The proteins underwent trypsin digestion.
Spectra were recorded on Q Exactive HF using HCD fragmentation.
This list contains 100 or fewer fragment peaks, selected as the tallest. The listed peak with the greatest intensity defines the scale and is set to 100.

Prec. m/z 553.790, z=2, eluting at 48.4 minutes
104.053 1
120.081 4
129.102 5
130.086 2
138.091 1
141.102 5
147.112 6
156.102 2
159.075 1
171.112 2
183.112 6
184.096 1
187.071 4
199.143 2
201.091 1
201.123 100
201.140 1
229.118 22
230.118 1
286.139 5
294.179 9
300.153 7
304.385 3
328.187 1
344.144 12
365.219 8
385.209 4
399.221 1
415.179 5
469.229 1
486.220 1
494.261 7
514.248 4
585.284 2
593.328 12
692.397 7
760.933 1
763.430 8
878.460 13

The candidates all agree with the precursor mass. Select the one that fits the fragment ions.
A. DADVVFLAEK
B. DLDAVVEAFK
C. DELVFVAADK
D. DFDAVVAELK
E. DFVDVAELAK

Candidate B: DLDAVVEAFK. Counting the matched b and y ions gives 2 for A, 12 for B, 1 for C, 1 for D and 1 for E.

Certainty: confident, 99%
Assigned peaks: 201.123: a2 | 229.118: b2 | 878.460: y8 | 344.144: b3 | 593.328: y5 | 294.179: y2 | 365.219: y3 | 763.430: y7 | 692.397: y6 | 494.261: y4 | 300.153: internal-LDA | 147.112: y1 | 286.139: internal-DAV | 129.102: y1-H2O | 415.179: b4 | 120.081: Imm-F | 187.071: internal-DA | 385.209: internal-DAVV | 514.248: b5 | 199.143: internal-VV | 171.112: internal-AV | 130.086: y1-NH3 | 328.187: internal-VVE | 399.221: internal-LDAV | 159.075: internal-DA-CO